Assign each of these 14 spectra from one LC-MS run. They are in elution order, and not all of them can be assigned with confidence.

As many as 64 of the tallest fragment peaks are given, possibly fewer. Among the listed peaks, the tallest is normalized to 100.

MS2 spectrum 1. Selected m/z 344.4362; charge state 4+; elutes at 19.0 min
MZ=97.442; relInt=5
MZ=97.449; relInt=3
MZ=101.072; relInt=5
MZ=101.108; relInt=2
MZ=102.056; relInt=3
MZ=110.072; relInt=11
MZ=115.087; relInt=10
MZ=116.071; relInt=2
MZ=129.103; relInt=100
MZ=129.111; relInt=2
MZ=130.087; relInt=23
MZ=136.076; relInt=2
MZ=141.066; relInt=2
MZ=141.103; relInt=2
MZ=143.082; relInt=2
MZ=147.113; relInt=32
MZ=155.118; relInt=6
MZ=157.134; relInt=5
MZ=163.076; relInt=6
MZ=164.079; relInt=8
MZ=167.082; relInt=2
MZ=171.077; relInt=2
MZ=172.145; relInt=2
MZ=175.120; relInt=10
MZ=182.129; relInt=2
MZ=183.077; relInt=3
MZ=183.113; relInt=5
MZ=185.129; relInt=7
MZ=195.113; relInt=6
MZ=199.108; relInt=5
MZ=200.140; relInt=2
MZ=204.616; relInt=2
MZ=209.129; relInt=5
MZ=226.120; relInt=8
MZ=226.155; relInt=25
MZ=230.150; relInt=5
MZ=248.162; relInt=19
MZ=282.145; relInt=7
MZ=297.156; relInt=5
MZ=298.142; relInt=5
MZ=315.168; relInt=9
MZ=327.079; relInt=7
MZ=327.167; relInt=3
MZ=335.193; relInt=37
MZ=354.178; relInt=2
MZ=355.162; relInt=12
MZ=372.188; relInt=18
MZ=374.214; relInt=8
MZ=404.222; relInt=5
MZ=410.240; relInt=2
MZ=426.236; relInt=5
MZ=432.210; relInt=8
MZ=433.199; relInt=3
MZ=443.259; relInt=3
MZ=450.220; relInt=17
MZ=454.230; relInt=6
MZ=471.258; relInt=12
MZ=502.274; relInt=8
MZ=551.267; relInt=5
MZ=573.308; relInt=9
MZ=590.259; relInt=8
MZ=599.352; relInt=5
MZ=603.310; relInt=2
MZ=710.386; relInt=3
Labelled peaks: y1 +K 147.113 | y2 +T 248.162 | y3 +S 335.193 | y4 +N(deam) 450.220 | y5 +T 551.267 | y9 2+ 502.274 | b2 +KA 200.140 | b3 +D 315.168 | b4 +G 372.188 | b5 +V 471.258 | b6 +K 599.352 | y1-H2O 129.103 | y1-NH3 130.087 | y2-H2O 230.150 | y2-NH3 2+ 116.071 | y4-H2O 432.210 | y4-NH3 433.199 | b2-H2O 182.129 | b2-NH3 183.113 | b3-H2O 297.156 | b3-NH3 298.142 | b4-H2O 354.178 | b4-NH3 355.162 | b5-NH3 454.230 | b8-NH3 2+ 404.222 | a1 101.108 | a2 172.145 | a5 443.259 | int. PQ 226.120 | int. KP 226.155 | int. PQT 327.167 | imm(Q) 101.072
Best candidate: KADGVKPQTN(deam)STK 0.99
Share of listed intensity explained: 71%; Backbone bonds with an ion: 10 of 12; Organism: Mus musculus; Residues whose order the peaks leave open: K1-A2, P7-Q8

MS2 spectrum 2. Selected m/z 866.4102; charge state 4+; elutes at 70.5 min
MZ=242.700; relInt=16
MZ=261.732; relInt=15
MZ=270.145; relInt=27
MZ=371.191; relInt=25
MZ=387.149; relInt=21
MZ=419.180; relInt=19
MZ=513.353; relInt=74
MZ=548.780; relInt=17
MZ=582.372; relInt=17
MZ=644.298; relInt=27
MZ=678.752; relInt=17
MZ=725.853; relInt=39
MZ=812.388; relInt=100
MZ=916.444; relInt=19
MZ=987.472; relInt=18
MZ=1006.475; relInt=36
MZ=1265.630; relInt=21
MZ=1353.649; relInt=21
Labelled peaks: y5 644.298 | y7 +PA 812.388 | y13 1353.649 | y14 2+ +P 725.853 | b20 2+ 1006.475 | b28 3+ 916.444 | int. TPA 270.145
Best candidate: KDSAESHSSGHYVAVAQSGLPPASGQTPAPEQDR as its M+1 isotope 0.55; alternatively anything else 0.45

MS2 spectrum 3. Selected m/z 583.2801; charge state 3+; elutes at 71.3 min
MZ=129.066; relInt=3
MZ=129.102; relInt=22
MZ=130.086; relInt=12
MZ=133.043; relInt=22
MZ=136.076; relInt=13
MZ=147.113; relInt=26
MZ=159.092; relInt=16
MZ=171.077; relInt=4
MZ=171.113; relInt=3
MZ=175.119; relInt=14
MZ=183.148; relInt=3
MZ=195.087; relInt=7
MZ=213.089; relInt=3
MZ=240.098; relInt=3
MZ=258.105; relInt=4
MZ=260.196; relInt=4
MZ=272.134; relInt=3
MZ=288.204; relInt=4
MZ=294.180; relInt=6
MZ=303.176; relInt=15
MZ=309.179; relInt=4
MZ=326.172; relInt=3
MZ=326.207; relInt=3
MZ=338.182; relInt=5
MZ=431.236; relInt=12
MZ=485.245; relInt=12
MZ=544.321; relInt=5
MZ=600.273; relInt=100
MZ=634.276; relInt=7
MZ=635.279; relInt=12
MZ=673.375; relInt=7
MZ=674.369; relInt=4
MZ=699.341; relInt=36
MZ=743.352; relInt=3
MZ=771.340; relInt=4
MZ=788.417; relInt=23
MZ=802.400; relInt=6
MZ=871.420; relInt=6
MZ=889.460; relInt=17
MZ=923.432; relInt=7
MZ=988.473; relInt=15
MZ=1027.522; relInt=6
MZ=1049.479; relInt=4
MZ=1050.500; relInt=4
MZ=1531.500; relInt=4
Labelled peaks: y1 +K 147.113 | y2 +I 260.196 | y7 788.417 | y8 +T 889.460 | b2 +DR 272.134 | b4 +VN 485.245 | b5 +D 600.273 | b6 +V 699.341 | y1-H2O 129.102 | y1-NH3 130.086 | imm(C(cam)) 133.043
Best candidate: DRVNDVC(cam)TN(deam)GQDLIK 0.80; alternatively DRVNDVC(cam)TNGQ(deam)DLIK 0.15
Organism: Mus musculus

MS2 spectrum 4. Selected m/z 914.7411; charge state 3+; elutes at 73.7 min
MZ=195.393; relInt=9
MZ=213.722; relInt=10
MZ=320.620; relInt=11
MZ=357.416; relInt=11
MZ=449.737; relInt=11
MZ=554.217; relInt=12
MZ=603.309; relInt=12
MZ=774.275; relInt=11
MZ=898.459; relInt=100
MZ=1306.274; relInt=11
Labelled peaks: y5 603.309 | y8 +PPT 898.459 | y8 2+ 449.737
Best candidate: SSPSSSLSPGSGGTDSDSSYPPTPTTER as its M+1 isotope 0.60; alternatively anything else 0.40

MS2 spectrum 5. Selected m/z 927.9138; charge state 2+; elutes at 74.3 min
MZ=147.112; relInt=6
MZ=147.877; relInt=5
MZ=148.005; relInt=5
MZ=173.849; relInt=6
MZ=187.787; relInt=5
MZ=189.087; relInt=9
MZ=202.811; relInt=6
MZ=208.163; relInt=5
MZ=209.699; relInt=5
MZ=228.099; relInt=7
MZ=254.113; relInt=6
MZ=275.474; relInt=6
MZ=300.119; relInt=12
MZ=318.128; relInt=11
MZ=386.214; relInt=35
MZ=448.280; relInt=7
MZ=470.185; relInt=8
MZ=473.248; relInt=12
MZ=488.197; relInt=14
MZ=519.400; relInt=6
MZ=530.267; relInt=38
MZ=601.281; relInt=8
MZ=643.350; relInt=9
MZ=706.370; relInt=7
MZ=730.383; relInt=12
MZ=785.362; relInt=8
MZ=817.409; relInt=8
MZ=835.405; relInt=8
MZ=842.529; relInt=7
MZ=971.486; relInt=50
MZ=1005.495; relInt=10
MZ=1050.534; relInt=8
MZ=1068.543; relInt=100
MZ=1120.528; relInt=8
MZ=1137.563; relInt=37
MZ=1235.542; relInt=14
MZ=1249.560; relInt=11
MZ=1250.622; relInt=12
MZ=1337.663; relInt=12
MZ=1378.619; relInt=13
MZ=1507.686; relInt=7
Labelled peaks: y1 +K 147.112 | y4 +STL 448.280 | y6 +EE 706.370 | y7 +E 835.405 | y9 +GL 1005.495 | y10 +D 1120.528 | y11 +E 1249.560 | y12 +E 1378.619 | y13 +E 1507.686 | y7-H2O 817.409 | b3-H2O 228.099
Best candidate: GSTTEEEDGLEEESTLK as its M+1 isotope 0.99
Share of listed intensity explained: 16%; Backbone bonds with an ion: 9 of 16; Organism: Mus musculus; Residues whose order the peaks leave open: G1-T4, G9-L10, S14-L16

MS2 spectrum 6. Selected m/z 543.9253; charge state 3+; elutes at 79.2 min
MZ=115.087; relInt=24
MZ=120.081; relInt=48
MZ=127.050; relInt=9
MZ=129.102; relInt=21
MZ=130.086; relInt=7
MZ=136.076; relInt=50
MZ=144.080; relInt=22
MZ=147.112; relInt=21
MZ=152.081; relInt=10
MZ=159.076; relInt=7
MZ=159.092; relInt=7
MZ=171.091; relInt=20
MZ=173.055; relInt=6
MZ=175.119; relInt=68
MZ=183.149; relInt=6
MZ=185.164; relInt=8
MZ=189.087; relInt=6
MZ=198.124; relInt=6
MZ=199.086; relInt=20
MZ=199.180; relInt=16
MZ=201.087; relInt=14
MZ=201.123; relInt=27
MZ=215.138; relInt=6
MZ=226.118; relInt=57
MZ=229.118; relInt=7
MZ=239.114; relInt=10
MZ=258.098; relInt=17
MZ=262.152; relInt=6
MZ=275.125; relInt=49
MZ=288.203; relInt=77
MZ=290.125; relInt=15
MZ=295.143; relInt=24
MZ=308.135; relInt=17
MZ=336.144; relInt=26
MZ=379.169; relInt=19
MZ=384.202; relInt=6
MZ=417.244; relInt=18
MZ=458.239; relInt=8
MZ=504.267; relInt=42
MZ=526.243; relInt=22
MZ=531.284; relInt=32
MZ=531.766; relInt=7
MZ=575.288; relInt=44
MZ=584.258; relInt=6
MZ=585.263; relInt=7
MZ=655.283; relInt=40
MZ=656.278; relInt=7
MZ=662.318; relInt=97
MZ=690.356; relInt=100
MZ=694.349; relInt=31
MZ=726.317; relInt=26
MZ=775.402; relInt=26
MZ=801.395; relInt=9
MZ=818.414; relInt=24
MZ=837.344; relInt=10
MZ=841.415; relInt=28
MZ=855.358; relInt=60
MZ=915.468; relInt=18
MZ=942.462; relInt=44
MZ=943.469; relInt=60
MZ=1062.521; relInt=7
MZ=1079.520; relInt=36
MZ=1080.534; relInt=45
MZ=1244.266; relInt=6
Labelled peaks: y1 +R 175.119 | y2 +S 262.152 | y5 +ANQ 575.288 | y6 +S 662.318 | y7 +L 775.402 | b2 +(ac)-HQ 308.135 | b3 +A 379.169 | b4 +F 526.243 | b5 +E 655.283 | b6 +A 726.317 | b7 +E 855.358 | b2-H2O 290.125 | b7-H2O 837.344 | a1 152.081 | imm(F) 120.081
Best candidate: (ac)-HQAFEAELSANQSR 0.85; alternatively anything else 0.15
Share of listed intensity explained: 31%; Backbone bonds with an ion: 10 of 13; Organism: Mus musculus; Residues whose order the peaks leave open: H1-Q2, A10-Q12

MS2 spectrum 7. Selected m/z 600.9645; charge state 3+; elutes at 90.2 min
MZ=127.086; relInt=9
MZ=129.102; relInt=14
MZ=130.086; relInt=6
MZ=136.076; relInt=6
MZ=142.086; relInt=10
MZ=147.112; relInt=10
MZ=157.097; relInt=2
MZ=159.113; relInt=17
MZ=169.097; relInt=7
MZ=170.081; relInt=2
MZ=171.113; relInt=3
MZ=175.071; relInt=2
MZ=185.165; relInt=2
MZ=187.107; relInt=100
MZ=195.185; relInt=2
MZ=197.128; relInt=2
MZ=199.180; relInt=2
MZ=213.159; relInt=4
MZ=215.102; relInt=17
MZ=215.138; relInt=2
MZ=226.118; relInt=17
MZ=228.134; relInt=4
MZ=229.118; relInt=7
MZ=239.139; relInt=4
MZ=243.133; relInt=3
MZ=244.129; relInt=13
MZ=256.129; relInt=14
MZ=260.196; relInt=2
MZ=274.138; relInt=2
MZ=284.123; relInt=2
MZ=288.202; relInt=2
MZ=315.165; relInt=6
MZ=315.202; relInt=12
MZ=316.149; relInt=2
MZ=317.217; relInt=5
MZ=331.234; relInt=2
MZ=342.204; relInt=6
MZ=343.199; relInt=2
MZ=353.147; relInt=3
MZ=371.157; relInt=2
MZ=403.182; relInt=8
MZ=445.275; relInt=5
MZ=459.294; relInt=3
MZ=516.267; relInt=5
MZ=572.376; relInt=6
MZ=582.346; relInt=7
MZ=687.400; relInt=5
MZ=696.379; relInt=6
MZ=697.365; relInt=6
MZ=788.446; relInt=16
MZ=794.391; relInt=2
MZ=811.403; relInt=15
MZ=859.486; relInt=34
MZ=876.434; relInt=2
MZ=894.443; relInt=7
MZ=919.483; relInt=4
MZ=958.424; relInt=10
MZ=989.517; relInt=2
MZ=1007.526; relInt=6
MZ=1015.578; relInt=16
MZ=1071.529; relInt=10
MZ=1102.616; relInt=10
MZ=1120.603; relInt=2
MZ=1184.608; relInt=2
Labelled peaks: y1 +K 147.112 | y2 +I 260.196 | y3 +G 317.217 | y3 2+ 159.113 | y4 +Q 445.275 | y6 +NH 696.379 | y7 +N(deam) 811.403 | y9 +LM(ox) 1071.529 | y10 +L 1184.608 | b2 +DV 215.102 | y1-H2O 129.102 | y1-NH3 130.086 | y8-CH4SO 894.443 | y9-CH4SO 1007.526 | y10-CH4SO 1120.603 | b3-H2O 284.123 | b4-H2O 371.157 | a2 187.107 | a3 274.138 | int. GI 171.113 | int. SS 175.071 | int. EL-CO 215.138 | int. VE 229.118 | int. EL 243.133 | int. SVE 316.149 | int. VEL 342.204 | int. SSVE 403.182
Best candidate: DVSSVELLM(ox)N(deam)NHQGIK 0.60; alternatively DVSSVELLM(ox)NN(deam)HQGIK 0.35
Organism: Mus musculus

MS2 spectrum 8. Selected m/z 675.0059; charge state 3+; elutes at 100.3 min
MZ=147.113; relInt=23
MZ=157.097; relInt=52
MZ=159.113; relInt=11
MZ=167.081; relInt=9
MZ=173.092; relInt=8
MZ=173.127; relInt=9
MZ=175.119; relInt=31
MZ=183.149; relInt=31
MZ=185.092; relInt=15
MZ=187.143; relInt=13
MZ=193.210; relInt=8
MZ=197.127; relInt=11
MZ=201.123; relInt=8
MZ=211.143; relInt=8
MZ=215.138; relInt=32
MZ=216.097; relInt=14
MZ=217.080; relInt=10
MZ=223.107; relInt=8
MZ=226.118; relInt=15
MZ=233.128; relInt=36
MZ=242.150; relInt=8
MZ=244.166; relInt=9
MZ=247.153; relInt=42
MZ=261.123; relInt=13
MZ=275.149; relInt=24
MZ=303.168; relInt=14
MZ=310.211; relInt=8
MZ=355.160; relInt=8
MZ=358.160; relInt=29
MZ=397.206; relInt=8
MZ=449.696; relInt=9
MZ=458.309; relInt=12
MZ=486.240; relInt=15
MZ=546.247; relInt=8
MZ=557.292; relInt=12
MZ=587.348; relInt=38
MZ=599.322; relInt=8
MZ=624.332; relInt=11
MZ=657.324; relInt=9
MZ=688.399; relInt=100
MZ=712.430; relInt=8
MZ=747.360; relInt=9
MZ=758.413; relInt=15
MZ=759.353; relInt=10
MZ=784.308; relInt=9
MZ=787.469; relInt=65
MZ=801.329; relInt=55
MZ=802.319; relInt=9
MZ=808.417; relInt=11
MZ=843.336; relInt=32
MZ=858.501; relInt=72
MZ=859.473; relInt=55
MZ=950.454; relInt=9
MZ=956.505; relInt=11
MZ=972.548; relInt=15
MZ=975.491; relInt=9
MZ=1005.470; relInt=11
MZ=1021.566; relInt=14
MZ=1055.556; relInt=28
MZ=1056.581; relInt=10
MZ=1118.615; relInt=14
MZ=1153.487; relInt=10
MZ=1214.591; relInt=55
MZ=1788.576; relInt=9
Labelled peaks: y1 +R 175.119 | y4 +SHS 486.240 | y5 +I 599.322 | y6 +C(cam) 759.353 | y11 1214.591 | b2 +SP 185.092 | b8 808.417 | b2-H2O 167.081 | a2 157.097
Best candidate: SPPQEGLVPSSALC(cam)ISHSR as its M+1 isotope 0.90
Share of listed intensity explained: 16%; Backbone bonds with an ion: 6 of 18; Organism: Mus musculus; Residues whose order the peaks leave open: S1-P2, P3-V8, P9-L13, S16-S18

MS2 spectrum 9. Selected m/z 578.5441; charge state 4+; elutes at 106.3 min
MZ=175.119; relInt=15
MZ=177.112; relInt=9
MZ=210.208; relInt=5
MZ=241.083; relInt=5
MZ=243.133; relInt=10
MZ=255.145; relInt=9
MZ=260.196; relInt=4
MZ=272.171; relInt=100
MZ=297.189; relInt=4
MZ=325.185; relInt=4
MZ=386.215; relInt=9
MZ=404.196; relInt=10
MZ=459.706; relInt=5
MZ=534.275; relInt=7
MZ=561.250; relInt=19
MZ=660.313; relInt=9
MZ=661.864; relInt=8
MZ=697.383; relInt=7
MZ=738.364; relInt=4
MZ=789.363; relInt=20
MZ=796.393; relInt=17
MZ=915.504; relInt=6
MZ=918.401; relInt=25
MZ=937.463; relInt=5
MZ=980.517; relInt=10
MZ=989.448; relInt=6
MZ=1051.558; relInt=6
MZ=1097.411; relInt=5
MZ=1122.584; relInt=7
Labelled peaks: y1 +R 175.119 | y2 +P 272.171 | y3 +N 386.215 | y9 2+ 534.275 | y12 2+ +AAI 661.864 | y13 2+ +A 697.383 | b5 561.250 | b6 +V 660.313 | b7 +E 789.363 | b8 +E 918.401 | b8 2+ 459.706 | b9 +A 989.448 | y2-NH3 255.145 | y8-NH3 937.463
Best candidate: KSESEVEEAAAIIAQ(deam)RPDNPR 0.45; alternatively KSESEVEEAAAIIAQRPDN(deam)PR 0.40; alternatively anything else 0.15
Organism: Mus musculus

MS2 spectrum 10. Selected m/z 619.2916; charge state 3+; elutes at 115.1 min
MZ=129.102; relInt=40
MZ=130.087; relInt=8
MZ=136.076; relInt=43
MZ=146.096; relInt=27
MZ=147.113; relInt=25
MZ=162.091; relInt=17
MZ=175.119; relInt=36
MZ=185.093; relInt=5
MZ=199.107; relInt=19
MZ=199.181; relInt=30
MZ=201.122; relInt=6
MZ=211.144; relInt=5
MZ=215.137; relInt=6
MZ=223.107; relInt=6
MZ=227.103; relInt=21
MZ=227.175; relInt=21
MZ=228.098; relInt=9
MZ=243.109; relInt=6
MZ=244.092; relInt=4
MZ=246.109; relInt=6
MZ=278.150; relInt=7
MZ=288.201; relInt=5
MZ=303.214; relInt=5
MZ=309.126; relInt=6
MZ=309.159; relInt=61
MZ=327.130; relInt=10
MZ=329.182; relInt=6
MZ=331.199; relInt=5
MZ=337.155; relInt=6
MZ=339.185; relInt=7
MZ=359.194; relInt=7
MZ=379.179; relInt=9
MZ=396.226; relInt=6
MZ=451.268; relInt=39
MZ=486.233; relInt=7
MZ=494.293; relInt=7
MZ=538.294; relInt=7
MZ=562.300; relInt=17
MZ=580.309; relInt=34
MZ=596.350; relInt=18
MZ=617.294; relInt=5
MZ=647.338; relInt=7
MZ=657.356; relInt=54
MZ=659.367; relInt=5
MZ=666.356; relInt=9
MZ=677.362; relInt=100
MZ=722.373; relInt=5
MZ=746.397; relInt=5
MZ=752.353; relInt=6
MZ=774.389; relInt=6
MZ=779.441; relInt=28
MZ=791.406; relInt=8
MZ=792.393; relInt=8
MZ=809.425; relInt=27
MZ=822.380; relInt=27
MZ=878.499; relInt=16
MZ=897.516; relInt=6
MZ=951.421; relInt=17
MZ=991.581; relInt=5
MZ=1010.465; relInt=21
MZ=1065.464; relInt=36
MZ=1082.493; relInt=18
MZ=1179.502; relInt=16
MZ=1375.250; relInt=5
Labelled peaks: y1 +R 175.119 | y2 +L 288.201 | y3 +Y 451.268 | y4 +E 580.309 | y5 +P 677.362 | y5 2+ 339.185 | y6 +N 791.406 | b2 +(+26)-YF 337.155 | b6 822.380 | b7 +E 951.421 | b8 +N 1065.464 | b9 +N 1179.502 | y4-H2O 562.300 | a1 162.091 | a2 309.159 | int. PE-CO 199.107 | int. PE 227.103 | int. EN 244.092 | int. DRVD 486.233 | imm(Y) 136.076
Best candidate: (+26)-YFDRVDENNPEYLR 0.80; alternatively anything else 0.20

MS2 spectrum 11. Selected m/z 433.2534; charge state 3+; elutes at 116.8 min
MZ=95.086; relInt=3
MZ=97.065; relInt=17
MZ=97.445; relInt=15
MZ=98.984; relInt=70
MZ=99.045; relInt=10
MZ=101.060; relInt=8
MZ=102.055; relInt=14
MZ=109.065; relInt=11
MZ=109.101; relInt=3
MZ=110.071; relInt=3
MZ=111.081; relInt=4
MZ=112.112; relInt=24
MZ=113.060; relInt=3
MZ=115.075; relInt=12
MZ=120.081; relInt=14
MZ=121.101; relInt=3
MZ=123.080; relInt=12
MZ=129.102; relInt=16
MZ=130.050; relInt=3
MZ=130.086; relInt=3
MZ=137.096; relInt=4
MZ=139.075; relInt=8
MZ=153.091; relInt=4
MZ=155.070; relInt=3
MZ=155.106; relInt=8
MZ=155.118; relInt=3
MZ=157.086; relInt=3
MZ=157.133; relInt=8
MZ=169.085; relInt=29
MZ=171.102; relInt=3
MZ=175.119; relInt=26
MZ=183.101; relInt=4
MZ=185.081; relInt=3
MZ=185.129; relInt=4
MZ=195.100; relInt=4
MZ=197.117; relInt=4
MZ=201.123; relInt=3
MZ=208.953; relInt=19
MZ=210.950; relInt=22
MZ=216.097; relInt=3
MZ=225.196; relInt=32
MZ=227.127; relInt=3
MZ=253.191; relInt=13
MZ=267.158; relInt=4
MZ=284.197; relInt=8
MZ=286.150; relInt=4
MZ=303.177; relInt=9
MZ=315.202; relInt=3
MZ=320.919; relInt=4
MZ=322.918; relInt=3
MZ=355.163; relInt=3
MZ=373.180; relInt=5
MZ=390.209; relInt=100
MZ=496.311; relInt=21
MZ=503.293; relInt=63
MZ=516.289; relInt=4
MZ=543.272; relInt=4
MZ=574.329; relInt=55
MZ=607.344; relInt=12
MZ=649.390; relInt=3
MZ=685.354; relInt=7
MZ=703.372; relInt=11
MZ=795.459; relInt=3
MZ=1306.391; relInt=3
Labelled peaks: y1 +R 175.119 | y2 +Q 303.177 | y3 +S 390.209 | y4 +L 503.293 | y5 +A 574.329 | y6 +E 703.372 | b2 +(+26)-LL 253.191 | b4 +KD 496.311 | b7 +VEA 795.459 | y2-NH3 286.150 | y3-NH3 373.180 | a1 112.112 | a2 225.196 | int. AL-CO 157.133 | int. AL 185.129 | int. LS 201.123 | int. SQ 216.097 | imm(E) 102.055
Best candidate: (+26)-LLKDVEALSQR 0.85; alternatively anything else 0.15
Share of listed intensity explained: 51%; Backbone bonds with an ion: 8 of 10; Organism: Mus musculus; Residues whose order the peaks leave open: L1-L2, K3-D4

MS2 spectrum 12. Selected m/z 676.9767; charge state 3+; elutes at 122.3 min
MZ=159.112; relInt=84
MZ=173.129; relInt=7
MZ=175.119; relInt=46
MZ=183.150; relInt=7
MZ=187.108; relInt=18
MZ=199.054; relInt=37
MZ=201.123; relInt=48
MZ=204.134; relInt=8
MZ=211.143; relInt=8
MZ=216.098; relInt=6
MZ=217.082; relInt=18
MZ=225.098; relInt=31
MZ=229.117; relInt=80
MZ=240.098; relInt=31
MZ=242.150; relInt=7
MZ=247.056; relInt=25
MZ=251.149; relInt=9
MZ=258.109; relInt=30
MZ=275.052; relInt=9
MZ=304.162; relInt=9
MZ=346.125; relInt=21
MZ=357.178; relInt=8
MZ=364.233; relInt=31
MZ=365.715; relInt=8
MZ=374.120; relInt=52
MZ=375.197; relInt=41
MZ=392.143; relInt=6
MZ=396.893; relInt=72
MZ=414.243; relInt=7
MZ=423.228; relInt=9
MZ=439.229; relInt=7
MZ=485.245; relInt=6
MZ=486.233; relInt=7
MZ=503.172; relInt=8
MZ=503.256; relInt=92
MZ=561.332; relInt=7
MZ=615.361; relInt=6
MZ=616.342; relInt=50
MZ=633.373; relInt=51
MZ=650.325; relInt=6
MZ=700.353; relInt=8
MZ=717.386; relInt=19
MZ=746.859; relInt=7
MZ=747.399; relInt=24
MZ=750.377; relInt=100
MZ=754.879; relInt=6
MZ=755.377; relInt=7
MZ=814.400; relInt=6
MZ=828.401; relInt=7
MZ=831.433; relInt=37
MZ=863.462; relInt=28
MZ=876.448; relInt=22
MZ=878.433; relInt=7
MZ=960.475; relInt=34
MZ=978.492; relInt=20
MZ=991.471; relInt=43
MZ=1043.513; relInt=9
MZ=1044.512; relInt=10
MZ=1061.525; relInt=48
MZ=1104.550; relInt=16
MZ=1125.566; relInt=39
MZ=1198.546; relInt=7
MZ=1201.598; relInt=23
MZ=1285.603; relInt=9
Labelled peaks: y1 +R 175.119 | y2 +E 304.162 | y3 +A 375.197 | y4 +Q 503.256 | y5 +L 616.342 | y6 +T 717.386 | y7 +N 831.433 | y8 +E 960.475 | y9 +T 1061.525 | y11 +SH 1285.603 | y14 2+ +EQL 828.401 | b2 +C(pyrocam)M 275.052 | b3 +V 374.120 | y4-H2O 485.245 | y4-NH3 486.233 | y6-NH3 700.353 | y7-NH3 814.400 | y9-H2O 1043.513 | y13-H2O 2+ 754.879 | y13-NH3 2+ 755.377 | a2 247.056 | a3 346.125 | int. VEQ 357.178 | int. LSHT 439.229 | y9-H2O M+1 1044.512
Best candidate: C(pyrocam)MVEQLSHTENTLQAER 0.75; alternatively anything else 0.25

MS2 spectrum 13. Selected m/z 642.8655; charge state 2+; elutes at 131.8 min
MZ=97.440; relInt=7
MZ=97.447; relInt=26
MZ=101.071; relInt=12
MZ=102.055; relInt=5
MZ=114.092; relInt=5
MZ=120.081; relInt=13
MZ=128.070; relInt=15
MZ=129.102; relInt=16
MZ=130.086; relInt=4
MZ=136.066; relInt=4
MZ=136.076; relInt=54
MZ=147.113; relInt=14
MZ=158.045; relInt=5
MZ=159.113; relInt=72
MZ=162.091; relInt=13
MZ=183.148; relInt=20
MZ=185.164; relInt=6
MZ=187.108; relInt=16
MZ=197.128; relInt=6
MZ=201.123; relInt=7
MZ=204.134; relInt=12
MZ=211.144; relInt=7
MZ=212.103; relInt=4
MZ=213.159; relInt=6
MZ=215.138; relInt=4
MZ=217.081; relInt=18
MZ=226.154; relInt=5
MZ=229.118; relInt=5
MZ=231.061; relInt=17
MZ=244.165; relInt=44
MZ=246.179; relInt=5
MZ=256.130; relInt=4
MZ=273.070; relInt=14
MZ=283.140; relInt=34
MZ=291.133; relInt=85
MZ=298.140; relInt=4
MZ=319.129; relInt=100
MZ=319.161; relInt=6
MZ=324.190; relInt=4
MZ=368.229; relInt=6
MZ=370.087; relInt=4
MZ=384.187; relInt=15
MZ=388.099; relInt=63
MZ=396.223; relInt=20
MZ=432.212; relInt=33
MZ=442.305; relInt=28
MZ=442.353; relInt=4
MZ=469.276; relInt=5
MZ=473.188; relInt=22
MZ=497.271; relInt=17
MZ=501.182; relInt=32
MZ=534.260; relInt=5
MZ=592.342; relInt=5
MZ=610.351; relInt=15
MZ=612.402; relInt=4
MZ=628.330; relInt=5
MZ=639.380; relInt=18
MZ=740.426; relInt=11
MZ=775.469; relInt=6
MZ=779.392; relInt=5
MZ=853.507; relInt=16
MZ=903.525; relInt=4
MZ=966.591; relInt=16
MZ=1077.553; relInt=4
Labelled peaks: y1 +K 147.113 | y2 +P 244.165 | y6 639.380 | y7 +T 740.426 | y8 +L 853.507 | y9 +I 966.591 | b2 +(+26)-YE 319.129 | b3 +I 432.212 | y1-H2O 129.102 | y1-NH3 130.086 | y2-H2O 226.154 | b5-H2O 628.330 | a1 162.091 | a2 291.133 | int. PNA 283.140 | int. TPNA 384.187 | int. PNAI 396.223 | imm(E) 102.055 | imm(Y) 136.076
Best candidate: (+26)-YEILTPNAIPK 0.85; alternatively anything else 0.15
Share of listed intensity explained: 48%; Backbone bonds with an ion: 6 of 10; Residues whose order the peaks leave open: Y1-E2, P6-I9

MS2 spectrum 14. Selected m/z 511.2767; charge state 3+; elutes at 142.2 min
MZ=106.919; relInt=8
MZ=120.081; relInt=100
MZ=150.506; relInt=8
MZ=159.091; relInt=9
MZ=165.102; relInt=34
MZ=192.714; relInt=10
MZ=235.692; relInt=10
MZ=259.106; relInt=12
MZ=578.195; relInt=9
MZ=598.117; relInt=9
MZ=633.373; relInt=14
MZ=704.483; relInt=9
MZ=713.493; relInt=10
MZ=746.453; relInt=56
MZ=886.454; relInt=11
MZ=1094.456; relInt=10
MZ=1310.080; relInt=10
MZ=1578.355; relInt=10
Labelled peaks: y5 633.373 | y6 +L 746.453 | imm(W) 159.091
Best candidate: DDQAAQRLWKATK as its M+1 isotope 0.40; alternatively anything else 0.60

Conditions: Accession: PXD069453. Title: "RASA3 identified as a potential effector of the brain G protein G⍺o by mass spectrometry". organism=Mus musculus. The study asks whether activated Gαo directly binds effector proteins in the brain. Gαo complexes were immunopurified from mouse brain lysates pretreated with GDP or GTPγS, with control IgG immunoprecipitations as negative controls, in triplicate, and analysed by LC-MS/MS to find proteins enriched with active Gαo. Conditions of this sample: material: whole brain lysate immunoprecipitate; treatment: control IgG IP; extract: gel plug in-gel tryptic digest. The digesting enzyme was trypsin. Instrument = Q Exactive Plus; fragmentation = HCD.